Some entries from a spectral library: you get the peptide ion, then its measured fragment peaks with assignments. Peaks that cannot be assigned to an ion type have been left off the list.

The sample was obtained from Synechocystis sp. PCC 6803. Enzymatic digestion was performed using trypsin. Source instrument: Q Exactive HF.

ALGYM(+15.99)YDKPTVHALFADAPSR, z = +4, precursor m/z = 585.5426
157.13 (999) (a2)
763.37 (439) (y7)
430.24 (422) (y4)
110.07 (356) (Imm-H)
616.30 (304) (y6)
876.46 (296) (y8)
947.50 (285) (y9)
185.13 (229) (b2)
193.10 (201) (int GY-CO)
719.35 (188) (y19 3+ 13C)
696.84 (108) (b12 2+)
136.08 (91) (Imm-Y)
221.09 (85) (int GY)
719.01 (80) (y19 3+)
1084.55 (75) (y10)
545.27 (67) (y5)
175.12 (59) (y1)
342.18 (57) (y3-NH3)
691.37 (57) (y13 2+)
311.11 (49) (int YM(+15.99))
Reliability: confident, 99%

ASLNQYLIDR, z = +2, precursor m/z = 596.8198
921.48 (999) (y7)
679.38 (978) (y5)
516.31 (662) (y4)
175.12 (583) (y1)
807.43 (520) (y6)
290.15 (406) (y2)
403.23 (402) (y3)
790.41 (251) (b7)
254.15 (239) (b3-H2O)
159.08 (208) (b2)
1034.56 (181) (y8)
243.11 (115) (int NQ)
Reliability: confident, 99%